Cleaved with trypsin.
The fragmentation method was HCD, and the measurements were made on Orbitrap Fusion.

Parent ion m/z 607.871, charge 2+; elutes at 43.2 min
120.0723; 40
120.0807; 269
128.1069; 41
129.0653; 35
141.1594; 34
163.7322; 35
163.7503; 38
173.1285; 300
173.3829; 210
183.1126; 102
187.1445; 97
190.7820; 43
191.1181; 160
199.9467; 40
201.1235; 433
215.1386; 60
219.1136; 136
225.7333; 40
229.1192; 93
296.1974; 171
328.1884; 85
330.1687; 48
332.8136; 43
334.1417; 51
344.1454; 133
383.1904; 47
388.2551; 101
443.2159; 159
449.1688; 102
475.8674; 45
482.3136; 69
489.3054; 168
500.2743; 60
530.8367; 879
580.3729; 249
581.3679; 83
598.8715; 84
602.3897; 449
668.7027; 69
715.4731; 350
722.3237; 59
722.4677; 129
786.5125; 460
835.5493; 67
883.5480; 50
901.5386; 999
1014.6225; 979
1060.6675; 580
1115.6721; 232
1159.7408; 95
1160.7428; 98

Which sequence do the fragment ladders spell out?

The uncharged mass of the precursor at m/z 607.871 (2+) is 1213.727 Da.

y series, C-terminal residue first, counted from water plus a proton (19.018):
y? 388.2551: +369.2373 = a gap, left open
y? 489.3054: +101.0503 = T
y? 602.3897: +113.0843 = L/I
y? 715.4731: +113.0834 = L/I
y? 786.5125: +71.0394 = A
y? 901.5386: +115.0261 = a mass that would fit D
y? 1014.6225: +113.0839 = L/I
y? 1115.6721: +101.0496 = T
Beyond the last y ion, up to the whole peptide (MH+): 99.06 = V

b ladder as read from the N-terminus, with a proton (1.007) as the base:
b2 201.1235: +200.1162 = a gap that could be L/I + S, or T + V
b? 500.2743: +299.1508 = a gap that could be L/I + W

Result: VTL<115.0261>ALLT<369.2373>, incomplete where a mass is shown. Leu and Ile weigh the same, so both are written L.

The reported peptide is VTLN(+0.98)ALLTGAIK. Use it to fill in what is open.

N(+0.98) accounts for the 115.0261 gap (calc. 115.027).
GAIK accounts for the 369.2373 gap (calc. 369.238).
The peptide's calculated mass is 1213.728 Da.

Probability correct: 99%
Peaks accounted for: 901.5386 (y9) | 1014.6225 (y10) | 786.5125 (y8) | 602.3897 (y6) | 201.1235 (b2) | 715.4731 (y7) | 173.1285 (a2) | 1115.6721 (y11) | 296.1974 (b3-H2O) | 489.3054 (y5) | 183.1126 (b2-H2O) | 388.2551 (y4) | 187.1445 (int(TL-CO)) | 229.1192 (int(LN(+0.98))) | 598.8715 (precursor-H2O²⁺) | 215.1386 (int(TL)) | 500.2743 (b5) | 330.1687 (int(TLN(+0.98))) | 129.0653 (int(GA))